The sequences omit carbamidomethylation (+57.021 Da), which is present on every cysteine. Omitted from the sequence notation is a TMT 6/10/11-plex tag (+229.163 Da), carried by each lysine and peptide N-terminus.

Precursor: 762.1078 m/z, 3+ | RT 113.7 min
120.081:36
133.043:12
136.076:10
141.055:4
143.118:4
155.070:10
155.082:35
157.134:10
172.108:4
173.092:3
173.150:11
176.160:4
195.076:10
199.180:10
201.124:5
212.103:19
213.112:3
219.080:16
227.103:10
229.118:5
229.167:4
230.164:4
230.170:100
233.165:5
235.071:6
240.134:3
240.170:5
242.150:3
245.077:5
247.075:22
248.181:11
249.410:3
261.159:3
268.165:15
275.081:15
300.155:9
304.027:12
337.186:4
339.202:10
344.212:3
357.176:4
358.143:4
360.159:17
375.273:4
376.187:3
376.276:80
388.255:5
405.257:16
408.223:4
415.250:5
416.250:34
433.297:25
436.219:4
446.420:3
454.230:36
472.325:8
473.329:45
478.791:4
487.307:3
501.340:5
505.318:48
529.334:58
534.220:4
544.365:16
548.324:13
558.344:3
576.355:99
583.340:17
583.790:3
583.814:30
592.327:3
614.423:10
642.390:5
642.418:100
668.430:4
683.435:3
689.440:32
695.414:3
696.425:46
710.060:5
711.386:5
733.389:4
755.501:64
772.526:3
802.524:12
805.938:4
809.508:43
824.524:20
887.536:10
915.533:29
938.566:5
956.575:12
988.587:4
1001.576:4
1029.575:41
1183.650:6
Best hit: WLLLCNPGLADLIAEK
P(correct): 99%
Modifications: only the fixed ones | Formula: C100[13C]8H176N22[15N]2O27S | Monoisotopic mass: 2283.3067 Da | Precursor mass error: -2.2 ppm | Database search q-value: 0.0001 | Protein match: Glycogen phosphorylase, liver form (Pygl, Q9ET01) | Taxon: Mus musculus | Measured neutral mass: 2283.302 Da | Stretches of unproven order: P7-G8, A10-D11
Annotated peaks: 376.276 y1 +K, 505.318 y2 +E, 576.355 y3 +A, 689.440 y4 +I, 802.524 y5 +L, 988.587 y7 +AD, 416.250 b1 +W, 529.334 b2 +L, 642.418 b3 +L, 755.501 b4 +L, 915.533 b5 +C, 1029.575 b6 +N, 1183.650 b8 +PG, 487.307 y2-H2O, 558.344 y3-H2O, 388.255 a1, 501.340 a2, 614.423 a3, 887.536 a5, 1001.576 a6, 155.082 internal-PG, 201.124 internal-DL-CO, 212.103 internal-NP, 229.118 internal-DL, 242.150 internal-GLA, 268.165 internal-PGL, 275.081 internal-CN, 300.155 internal-LAD, 339.202 internal-PGLA, 357.176 internal-GLAD, 454.230 internal-PGLAD, 133.043 imm(C(cam)), 230.170 cleaved tag

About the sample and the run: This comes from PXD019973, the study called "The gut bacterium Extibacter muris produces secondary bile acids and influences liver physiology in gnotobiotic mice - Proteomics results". Organism(s): Mus musculus. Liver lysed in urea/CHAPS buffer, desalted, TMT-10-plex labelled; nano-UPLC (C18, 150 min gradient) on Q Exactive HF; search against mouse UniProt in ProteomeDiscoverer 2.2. Cleaved with trypsin. The mass spectrometer used for acquisition was Q Exactive HF.